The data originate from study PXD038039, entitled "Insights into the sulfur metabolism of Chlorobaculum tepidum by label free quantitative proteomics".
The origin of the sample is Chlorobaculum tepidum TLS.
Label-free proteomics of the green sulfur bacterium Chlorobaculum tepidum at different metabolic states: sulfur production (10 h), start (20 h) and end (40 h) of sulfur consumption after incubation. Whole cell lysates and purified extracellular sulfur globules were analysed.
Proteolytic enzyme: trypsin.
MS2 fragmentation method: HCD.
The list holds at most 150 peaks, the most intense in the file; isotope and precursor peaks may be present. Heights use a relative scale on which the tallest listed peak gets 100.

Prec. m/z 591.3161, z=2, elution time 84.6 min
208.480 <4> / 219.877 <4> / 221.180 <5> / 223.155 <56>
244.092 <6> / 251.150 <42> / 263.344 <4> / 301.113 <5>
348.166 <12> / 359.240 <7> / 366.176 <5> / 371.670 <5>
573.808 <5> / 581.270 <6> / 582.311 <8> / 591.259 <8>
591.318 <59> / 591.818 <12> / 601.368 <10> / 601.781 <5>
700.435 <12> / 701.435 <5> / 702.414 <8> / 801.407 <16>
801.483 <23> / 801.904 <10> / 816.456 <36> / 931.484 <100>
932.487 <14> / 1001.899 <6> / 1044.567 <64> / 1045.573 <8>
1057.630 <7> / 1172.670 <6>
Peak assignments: 359.240 [y(3) +LAR] | 601.368 [y(5) +LE] | 702.414 [y(6) +T] | 816.456 [y(7) +N] | 931.484 [y(8) +D] | 1044.567 [y(9) +L] | 251.150 [b(2) +HL] | 366.176 [b(3) +D] | 581.270 [b(5) +NT] | 348.166 [b(3)-H2O] | 223.155 [a(2)] | 582.311 [precursor-H2O^2] | 591.318 [precursor^2] | 591.818 [precursor^2 13C] | 932.487 [y(8) 13C] | 1045.573 [y(9) 13C]
Best candidate: HLDNTLELAR
Assignment confidence: confident, 99%
Chemical formula: C50H84N16O17
Mass error: -2.0 ppm
Share of listed intensity explained: 77%
Cleavages seen: 6 of 9
Probable co-eluting peptide: AVADNEDQKTGIEIIR (3+), giving 700.435 [y(6)] | 801.483 [y(7)] | 1057.630 [y(9)] | 1172.670 [y(10)]